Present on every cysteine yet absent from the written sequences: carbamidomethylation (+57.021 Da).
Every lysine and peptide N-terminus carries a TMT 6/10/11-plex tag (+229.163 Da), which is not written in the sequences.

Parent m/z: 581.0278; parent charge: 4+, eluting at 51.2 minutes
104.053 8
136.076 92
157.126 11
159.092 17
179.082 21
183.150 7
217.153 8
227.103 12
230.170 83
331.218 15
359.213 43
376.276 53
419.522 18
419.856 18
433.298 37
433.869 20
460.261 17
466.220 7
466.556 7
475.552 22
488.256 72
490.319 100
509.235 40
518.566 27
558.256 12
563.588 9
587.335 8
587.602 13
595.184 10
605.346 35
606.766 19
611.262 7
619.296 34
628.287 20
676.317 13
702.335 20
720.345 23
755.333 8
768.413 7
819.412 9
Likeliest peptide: EEMTVVWNAPEYDGGK plus a calcium ion in place of two protons (+37.947 Da), site not determined, highly likely, 90%
From protein: Titin (Ttn, A2ASS6)
Location: 20199-20214
Taxon: Mus musculus
Ion assignments:
104.053 8 immonium M
136.076 92 immonium Y
157.126 11 unassigned
159.092 17 immonium W
179.082 21 unassigned
183.150 7 unassigned
217.153 8 y2++
227.103 12 unassigned
230.170 83 cleaved tag
331.218 15 a1+
359.213 43 b1+
376.276 53 y1+
419.522 18 unassigned
419.856 18 unassigned
433.298 37 y2+
433.869 20 unassigned
460.261 17 a2+
466.220 7 unassigned
466.556 7 unassigned
475.552 22 unassigned
488.256 72 b2+
490.319 100 y3+
509.235 40 unassigned
518.566 27 unassigned
558.256 12 unassigned
563.588 9 unassigned
587.335 8 y4-H2O+
587.602 13 unassigned
595.184 10 unassigned
605.346 35 y4+
606.766 19 unassigned
611.262 7 unassigned
619.296 34 b3+
628.287 20 unassigned
676.317 13 unassigned
702.335 20 b4-H2O+
720.345 23 b4+
755.333 8 unassigned
768.413 7 y5+
819.412 9 b5+

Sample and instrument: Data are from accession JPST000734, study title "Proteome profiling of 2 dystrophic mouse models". This sample is of Mus musculus origin. Experimental condition: strain: C57BL/6 background; material: tibialis anterior muscle; health: mixed: healthy and Duchenne muscular dystrophy models; multiplexed genotypes: wild type, mdx, mdx52 (3 mice each); fraction: IEF fraction 15. The enzyme used for digestion was trypsin. How were the spectra acquired? On Q Exactive, using HCD.